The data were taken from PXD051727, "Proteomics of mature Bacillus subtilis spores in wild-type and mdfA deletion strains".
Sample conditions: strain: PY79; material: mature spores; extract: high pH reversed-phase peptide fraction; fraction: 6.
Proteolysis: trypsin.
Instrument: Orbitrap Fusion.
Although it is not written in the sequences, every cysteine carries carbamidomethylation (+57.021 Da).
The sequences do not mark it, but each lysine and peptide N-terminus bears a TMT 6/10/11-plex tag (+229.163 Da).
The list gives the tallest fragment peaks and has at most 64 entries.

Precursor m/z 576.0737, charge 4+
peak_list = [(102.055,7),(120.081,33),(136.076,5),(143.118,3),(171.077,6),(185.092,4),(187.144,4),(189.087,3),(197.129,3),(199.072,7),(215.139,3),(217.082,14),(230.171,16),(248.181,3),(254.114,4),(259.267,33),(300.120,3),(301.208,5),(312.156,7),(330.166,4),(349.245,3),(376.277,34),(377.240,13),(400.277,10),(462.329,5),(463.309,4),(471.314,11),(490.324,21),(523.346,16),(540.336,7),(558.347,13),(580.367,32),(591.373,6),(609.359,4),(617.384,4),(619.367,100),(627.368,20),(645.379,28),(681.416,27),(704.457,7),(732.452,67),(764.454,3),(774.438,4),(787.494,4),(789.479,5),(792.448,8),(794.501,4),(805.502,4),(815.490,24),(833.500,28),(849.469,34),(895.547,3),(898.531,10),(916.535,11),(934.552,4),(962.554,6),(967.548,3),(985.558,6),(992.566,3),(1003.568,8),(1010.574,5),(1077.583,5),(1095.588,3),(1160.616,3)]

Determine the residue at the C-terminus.
Lysine (K).

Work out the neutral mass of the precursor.
The neutral mass is 2300.266 Da, from (m/z − 1.00728) × 4.

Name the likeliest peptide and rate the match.
AVASSFGLDTIDTLTGFK [very high]

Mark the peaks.
y1 (376.28), y2 (523.35), y3 (580.37), y4 (681.42), y5 (794.50), y6 (895.55), y7 (1010.57), b1 (301.21), b2 (400.28), b3 (471.31), b4 (558.35), b5 (645.38), b6 (792.45), b7 (849.47), b8 (962.55), b9 (1077.58), y7-H2O (992.57), b4-H2O (540.34), b5-H2O (627.37), b6-H2O (774.44), b10-H2O (1160.62), a5 (617.38), a6 (764.45), int LDT-H2O (312.16), int LDT (330.17), immonium F (120.08), whole tag (230.17)

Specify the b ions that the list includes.
b1, b2, b3, b4, b5, b6, b7, b8 and b9.

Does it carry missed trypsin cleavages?
None were missed.